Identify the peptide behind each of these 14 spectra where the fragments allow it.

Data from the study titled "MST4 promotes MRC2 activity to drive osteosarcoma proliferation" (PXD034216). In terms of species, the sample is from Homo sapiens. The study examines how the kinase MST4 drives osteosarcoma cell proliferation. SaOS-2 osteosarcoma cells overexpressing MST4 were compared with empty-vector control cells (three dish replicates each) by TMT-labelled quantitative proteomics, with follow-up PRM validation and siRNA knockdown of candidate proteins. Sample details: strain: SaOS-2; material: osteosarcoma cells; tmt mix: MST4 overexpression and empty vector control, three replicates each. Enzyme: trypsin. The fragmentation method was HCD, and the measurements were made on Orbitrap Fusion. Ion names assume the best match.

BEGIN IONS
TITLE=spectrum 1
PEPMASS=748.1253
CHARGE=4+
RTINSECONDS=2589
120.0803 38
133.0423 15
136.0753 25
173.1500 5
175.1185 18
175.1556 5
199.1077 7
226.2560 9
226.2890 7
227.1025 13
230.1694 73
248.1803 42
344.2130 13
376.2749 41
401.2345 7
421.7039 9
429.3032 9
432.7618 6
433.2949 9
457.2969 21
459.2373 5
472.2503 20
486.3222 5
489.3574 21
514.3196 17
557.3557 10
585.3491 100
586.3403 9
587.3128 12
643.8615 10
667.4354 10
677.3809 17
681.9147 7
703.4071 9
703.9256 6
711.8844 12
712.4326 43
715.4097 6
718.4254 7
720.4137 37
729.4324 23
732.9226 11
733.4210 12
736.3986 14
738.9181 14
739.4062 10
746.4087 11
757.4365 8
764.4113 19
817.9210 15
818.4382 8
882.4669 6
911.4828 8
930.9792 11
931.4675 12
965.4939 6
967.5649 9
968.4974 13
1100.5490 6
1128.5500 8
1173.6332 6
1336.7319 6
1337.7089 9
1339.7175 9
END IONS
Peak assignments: none made
Putative peptide: not identified

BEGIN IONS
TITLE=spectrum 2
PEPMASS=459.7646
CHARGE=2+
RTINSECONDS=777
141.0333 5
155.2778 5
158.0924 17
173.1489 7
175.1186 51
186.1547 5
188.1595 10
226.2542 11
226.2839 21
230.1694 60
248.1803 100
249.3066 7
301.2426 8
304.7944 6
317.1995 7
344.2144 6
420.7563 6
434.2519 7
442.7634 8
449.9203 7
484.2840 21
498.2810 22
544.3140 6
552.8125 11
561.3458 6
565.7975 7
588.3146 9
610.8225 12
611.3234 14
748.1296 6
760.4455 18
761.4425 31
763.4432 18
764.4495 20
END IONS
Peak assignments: none made
Putative peptide: unassigned

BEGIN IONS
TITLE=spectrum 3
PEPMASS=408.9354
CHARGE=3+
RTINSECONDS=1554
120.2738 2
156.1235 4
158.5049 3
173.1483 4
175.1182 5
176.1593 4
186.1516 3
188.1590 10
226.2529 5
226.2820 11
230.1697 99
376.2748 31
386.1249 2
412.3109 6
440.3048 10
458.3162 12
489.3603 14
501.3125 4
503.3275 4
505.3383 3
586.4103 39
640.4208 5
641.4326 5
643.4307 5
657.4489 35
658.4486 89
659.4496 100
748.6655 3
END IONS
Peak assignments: none made
Putative peptide: no peptide assigned

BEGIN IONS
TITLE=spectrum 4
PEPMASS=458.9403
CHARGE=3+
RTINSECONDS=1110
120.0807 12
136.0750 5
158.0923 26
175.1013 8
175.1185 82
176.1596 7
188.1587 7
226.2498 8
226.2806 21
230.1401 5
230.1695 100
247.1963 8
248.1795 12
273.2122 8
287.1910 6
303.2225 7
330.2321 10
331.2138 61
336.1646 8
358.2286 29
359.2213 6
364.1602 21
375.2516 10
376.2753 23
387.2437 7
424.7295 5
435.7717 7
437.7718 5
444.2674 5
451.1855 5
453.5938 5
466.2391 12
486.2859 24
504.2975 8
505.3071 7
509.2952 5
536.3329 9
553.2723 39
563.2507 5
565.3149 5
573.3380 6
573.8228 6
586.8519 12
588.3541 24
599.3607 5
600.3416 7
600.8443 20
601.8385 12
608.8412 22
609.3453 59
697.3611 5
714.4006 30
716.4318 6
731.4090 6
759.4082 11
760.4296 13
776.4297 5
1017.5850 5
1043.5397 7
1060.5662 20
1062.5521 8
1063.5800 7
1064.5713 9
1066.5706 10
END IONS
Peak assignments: 175.1185 y1 +R; 331.2138 y3^2+ +K(tmt)E; 1017.5850 y6 +QLD; 509.2952 y6^2+; 358.2286 b1 +(tmt)-Q; 486.2859 b2 +Q; 599.3607 b3 +L; 714.4006 b4 +D; 536.3329 b5^2+ +K(tmt); 600.8443 b6^2+ +E; 158.0923 y1-NH3; 759.4082 y4-NH3; 697.3611 b4-NH3; 330.2321 a1; 230.1695 tag ion
Putative peptide: (tmt)-QQLDK(tmt)ER, 0.75

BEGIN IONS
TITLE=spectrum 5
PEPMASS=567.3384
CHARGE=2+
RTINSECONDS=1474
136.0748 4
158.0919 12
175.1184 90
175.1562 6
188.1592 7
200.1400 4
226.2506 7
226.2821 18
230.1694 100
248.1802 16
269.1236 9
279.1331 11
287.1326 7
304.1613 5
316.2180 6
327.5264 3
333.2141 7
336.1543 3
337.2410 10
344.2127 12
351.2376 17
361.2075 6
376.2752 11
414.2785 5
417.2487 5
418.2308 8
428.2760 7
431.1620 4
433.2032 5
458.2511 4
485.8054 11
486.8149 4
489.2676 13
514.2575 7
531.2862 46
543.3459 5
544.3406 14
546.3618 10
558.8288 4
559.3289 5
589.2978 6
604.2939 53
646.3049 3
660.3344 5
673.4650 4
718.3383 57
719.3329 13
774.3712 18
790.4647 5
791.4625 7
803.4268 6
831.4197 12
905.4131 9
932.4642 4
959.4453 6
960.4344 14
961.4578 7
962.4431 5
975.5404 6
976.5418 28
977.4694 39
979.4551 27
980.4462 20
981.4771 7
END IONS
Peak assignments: none made
Putative peptide: no confident match

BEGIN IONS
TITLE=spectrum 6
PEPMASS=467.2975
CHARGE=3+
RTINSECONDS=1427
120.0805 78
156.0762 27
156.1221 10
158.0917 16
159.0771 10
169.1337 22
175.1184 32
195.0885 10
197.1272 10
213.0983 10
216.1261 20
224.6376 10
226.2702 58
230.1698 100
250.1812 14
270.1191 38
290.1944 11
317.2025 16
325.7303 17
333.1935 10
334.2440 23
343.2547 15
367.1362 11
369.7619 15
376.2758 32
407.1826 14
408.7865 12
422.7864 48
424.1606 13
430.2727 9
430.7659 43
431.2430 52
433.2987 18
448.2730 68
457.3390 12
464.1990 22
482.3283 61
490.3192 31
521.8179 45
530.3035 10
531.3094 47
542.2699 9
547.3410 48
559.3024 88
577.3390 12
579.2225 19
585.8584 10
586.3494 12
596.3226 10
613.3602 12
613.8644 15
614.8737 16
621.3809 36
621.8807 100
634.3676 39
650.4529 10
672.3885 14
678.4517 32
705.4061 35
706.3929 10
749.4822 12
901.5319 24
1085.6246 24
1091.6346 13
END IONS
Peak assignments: 376.2758 y1 +K(tmt); 433.2987 y2 +G; 490.3192 y3 +G; 547.3410 y4 +G; 634.3676 y5 +S; 705.4061 y6 +A; 901.5319 y8 +PV; 343.2547 b1 +(tmt)-L; 250.1812 b2^2+ +R; 482.3283 b2-NH3; 290.1944 b3-NH3^2+; 678.4517 b4-NH3; 749.4822 b5-NH3; 230.1698 tag ion
Putative peptide: (tmt)-LRPVASGGGK(tmt), 0.99
PTMs: a TMT 6/10/11-plex tag on the N-terminus and a TMT 6/10/11-plex tag on K10; Molecular formula: C56[13C]8H112N16[15N]2O16; Backbone bonds with an ion: 8 of 9; Taxon: Homo sapiens; Stretches of unproven order: P3-V4

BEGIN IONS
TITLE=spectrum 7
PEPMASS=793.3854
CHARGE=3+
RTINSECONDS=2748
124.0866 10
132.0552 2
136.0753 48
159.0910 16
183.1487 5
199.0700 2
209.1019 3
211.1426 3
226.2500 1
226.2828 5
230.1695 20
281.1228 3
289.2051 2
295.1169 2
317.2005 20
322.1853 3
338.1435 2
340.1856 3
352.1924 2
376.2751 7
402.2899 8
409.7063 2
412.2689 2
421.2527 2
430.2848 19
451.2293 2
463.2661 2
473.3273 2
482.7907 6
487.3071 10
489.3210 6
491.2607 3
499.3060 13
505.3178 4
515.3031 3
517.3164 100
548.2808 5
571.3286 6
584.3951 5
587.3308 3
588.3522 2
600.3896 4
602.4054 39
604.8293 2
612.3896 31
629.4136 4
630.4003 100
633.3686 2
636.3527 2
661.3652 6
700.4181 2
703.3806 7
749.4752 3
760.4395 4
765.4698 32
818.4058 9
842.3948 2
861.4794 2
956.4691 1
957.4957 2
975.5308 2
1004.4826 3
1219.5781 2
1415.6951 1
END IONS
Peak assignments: none made
Putative peptide: not identified

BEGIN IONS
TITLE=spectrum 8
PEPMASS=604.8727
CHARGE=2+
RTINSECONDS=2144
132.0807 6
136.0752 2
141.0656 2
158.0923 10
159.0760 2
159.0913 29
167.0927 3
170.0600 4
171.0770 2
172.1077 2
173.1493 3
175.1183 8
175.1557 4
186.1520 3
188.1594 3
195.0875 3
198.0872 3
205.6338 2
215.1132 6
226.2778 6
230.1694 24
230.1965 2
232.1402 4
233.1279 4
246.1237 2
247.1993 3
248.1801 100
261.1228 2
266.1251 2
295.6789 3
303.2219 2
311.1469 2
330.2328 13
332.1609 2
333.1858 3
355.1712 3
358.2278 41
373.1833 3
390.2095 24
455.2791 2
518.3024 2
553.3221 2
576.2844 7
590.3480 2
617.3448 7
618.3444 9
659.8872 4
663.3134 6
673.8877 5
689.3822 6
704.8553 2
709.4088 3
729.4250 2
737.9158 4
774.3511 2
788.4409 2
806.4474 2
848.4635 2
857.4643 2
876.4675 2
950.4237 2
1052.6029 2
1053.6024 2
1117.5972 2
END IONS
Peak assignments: none made
Putative peptide: no peptide assigned

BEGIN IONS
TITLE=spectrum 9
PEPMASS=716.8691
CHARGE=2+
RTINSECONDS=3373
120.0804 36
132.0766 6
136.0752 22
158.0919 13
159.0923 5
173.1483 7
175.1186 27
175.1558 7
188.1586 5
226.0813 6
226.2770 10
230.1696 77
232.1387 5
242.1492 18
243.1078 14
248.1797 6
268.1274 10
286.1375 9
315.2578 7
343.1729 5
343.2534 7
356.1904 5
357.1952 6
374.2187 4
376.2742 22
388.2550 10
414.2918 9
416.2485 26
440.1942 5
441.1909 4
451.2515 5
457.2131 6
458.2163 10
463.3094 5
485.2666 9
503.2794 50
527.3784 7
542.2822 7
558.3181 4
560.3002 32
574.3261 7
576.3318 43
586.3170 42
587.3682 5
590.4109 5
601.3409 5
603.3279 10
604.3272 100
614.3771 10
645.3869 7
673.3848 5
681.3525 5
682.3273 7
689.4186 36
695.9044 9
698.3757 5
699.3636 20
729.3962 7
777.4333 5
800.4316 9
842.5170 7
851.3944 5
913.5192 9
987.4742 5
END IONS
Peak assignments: none made
Putative peptide: no peptide assigned

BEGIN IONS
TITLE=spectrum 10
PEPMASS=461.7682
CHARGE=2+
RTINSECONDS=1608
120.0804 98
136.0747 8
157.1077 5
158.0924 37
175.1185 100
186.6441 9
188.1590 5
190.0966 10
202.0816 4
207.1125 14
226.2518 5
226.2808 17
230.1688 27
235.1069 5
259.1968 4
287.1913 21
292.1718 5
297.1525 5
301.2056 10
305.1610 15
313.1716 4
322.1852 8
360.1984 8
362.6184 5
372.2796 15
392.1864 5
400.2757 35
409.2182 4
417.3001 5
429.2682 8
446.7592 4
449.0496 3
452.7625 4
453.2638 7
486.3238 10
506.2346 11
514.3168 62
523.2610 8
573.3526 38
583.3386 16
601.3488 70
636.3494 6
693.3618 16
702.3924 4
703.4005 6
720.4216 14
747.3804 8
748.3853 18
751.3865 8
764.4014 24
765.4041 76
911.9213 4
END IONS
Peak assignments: none made
Putative peptide: unidentified

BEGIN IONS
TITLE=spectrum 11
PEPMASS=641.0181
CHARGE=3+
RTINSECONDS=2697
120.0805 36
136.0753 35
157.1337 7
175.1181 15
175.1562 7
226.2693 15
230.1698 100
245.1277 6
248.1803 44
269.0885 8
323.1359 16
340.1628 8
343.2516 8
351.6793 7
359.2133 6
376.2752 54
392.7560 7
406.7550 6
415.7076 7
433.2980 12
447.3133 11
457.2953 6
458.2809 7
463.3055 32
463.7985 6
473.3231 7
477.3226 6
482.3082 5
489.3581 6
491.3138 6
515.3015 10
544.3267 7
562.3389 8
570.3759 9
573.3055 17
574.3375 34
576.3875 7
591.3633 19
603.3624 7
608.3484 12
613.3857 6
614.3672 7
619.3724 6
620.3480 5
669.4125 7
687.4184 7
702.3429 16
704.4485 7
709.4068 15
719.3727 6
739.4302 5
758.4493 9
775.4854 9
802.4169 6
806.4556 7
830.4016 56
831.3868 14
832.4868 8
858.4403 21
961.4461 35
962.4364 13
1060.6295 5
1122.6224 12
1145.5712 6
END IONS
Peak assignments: none made
Putative peptide: unknown

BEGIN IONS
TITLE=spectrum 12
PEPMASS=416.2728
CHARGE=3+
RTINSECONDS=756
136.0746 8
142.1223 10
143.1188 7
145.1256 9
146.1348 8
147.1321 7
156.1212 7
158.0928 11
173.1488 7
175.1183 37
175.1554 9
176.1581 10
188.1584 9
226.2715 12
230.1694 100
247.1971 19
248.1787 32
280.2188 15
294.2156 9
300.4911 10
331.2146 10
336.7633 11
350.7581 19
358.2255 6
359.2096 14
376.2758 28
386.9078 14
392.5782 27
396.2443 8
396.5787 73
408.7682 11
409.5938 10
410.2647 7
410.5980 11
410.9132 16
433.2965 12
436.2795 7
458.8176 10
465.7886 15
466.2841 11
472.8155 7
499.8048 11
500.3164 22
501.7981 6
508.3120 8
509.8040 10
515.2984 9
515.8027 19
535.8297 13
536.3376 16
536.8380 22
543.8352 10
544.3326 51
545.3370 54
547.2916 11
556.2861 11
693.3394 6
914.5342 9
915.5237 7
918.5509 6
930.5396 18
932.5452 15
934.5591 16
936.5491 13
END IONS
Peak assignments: none made
Putative peptide: none found

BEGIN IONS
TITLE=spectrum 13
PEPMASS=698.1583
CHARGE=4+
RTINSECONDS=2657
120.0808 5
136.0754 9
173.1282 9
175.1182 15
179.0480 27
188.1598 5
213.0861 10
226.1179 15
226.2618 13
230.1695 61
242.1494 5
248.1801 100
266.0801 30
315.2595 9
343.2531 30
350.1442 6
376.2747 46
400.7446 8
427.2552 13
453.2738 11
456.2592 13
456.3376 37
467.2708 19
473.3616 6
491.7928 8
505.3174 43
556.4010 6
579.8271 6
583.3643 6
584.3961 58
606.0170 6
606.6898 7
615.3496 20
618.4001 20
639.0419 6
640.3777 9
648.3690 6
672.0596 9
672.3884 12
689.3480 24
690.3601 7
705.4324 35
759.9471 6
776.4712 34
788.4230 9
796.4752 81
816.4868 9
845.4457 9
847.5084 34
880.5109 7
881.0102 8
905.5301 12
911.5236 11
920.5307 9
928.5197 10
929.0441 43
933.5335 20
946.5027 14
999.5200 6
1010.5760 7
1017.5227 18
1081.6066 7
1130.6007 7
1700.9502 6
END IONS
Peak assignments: none made
Putative peptide: no peptide assigned

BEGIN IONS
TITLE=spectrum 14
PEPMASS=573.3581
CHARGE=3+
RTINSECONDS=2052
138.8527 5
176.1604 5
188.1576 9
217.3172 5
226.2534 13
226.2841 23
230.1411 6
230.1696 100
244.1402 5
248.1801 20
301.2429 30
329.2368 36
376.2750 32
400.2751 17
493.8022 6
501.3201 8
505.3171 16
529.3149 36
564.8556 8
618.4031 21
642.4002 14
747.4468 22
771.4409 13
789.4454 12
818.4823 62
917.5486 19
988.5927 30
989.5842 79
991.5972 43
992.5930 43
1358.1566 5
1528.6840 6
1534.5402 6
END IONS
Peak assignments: none made
Putative peptide: unknown